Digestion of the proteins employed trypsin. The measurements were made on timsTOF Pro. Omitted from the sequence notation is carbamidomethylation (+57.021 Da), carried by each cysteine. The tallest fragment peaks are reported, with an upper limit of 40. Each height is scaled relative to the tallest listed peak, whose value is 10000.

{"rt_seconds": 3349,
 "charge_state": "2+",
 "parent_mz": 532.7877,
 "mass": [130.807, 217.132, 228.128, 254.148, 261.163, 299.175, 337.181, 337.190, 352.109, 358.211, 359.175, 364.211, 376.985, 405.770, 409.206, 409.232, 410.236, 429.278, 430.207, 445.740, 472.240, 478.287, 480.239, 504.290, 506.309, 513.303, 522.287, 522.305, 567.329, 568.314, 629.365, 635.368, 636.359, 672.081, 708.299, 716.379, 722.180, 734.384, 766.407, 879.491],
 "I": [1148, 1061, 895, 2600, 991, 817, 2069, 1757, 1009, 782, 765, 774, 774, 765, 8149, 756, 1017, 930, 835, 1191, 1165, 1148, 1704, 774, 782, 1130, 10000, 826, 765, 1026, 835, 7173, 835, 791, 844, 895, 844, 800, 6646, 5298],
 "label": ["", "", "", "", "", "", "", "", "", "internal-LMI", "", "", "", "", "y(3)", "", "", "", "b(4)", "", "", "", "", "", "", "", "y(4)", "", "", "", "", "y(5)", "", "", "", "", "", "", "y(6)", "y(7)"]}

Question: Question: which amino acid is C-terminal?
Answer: Residue: lysine (K).

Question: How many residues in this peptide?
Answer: A total of 9 residues.

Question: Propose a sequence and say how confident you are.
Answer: ANLMILFDK (99%)

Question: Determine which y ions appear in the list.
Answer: y3, y4, y5, y6 and y7.

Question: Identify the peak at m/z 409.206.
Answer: Ion y(3) is the peak at m/z 409.206: the last 3 residues (FDK), charge 1+.